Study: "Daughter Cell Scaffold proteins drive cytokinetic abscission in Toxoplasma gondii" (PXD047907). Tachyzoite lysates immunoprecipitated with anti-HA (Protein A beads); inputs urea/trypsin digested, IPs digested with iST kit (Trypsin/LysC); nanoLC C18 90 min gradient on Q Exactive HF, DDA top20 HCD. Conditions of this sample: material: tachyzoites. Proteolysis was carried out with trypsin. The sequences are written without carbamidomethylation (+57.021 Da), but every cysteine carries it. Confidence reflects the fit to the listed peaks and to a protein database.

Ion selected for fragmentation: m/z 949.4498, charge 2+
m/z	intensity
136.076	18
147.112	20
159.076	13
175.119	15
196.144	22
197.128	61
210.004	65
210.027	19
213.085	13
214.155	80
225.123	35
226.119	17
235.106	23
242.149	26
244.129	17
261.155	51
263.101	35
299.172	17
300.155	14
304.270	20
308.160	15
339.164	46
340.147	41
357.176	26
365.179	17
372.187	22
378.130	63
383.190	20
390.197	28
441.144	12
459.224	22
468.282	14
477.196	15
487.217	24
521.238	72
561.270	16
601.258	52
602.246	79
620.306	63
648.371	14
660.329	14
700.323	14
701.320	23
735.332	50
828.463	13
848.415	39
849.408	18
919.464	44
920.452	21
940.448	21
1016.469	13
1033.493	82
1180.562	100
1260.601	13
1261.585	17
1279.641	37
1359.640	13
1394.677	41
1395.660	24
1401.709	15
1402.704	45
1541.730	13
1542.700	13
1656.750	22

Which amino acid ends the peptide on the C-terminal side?
K, that is, lysine.

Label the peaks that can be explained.
147.112 = y1, 214.155 = a2, 225.123 = b2-NH3, 235.106 = internal DF-CO, 242.149 = b2, 244.129 = y2-NH3, 261.155 = y2, 263.101 = internal DF, 299.172 = internal NAL, 300.155 = internal ALD, 339.164 = b3-H2O, 340.147 = b3-NH3, 357.176 = b3, 372.187 = y3-H2O, 378.130 = internal DFD, 390.197 = y3, 459.224 = internal LDVM, 477.196 = internal DFDV, 487.217 = b4-NH3, 521.238 = y4, 601.258 = b5-H2O, 602.246 = b5-NH3, 620.306 = y5, 700.323 = b6-H2O, 735.332 = y6, 848.415 = y7, 940.448 = p-H2O++, 1016.469 = y9-NH3, 1033.493 = y9, 1180.562 = y10, 1279.641 = y11, 1541.730 = y13, 1656.750 = y14

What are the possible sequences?
QLDFDVFNALDVMENK
Confidence: 99%

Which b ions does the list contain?
b2 and b3.

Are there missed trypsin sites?
There are none.

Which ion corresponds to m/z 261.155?
Identity of m/z 261.155: y2 - the last 2 residues (NK), charge 1+.

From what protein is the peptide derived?
Glycylpeptide N-tetradecanoyltransferase (TGGT1_209160, S7UJD9), residues 411 to 426.